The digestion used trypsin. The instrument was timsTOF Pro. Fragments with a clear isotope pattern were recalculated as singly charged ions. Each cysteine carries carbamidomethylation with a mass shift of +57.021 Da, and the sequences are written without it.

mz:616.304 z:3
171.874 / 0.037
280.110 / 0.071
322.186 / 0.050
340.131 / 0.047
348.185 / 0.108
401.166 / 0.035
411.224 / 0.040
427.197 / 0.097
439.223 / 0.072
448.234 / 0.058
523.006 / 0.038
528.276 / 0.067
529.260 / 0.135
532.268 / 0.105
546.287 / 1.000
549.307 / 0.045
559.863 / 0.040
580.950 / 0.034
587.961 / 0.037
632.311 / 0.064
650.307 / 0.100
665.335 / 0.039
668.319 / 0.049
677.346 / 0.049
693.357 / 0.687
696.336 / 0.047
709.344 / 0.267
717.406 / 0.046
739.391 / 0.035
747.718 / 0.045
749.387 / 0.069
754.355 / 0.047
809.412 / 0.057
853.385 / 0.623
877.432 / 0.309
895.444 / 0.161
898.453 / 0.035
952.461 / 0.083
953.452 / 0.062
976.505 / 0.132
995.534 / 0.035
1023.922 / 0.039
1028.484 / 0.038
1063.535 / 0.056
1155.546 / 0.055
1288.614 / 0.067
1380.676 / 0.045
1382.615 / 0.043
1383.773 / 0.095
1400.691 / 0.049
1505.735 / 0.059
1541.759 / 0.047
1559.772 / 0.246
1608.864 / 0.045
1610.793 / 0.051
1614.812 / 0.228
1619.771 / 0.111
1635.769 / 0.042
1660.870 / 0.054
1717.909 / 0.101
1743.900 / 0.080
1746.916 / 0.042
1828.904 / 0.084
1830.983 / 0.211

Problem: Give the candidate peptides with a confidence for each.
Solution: NILHACVSVCFPTSNK, near certain

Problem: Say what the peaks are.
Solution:
322.186 → int(LHA)
348.185 → y3
427.197 → y7^2
439.223 → b8-18^2
528.276 → y5-18
529.260 → y5-17
546.287 → y5
549.307 → b5
693.357 → y6
709.344 → b6
853.385 → y7
877.432 → b8-18
895.444 → b8
952.461 → y8
976.505 → b9-18
1619.771 → y14

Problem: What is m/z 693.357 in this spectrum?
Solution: m/z 693.357 is due to y6, that is, the last 6 residues (FPTSNK), charge 1+.

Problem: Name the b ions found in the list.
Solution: b5, b6 and b8.

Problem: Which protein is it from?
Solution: E3 ubiquitin-protein ligase UBR5 (Ubr5, Q80TP3), residues 915 to 930.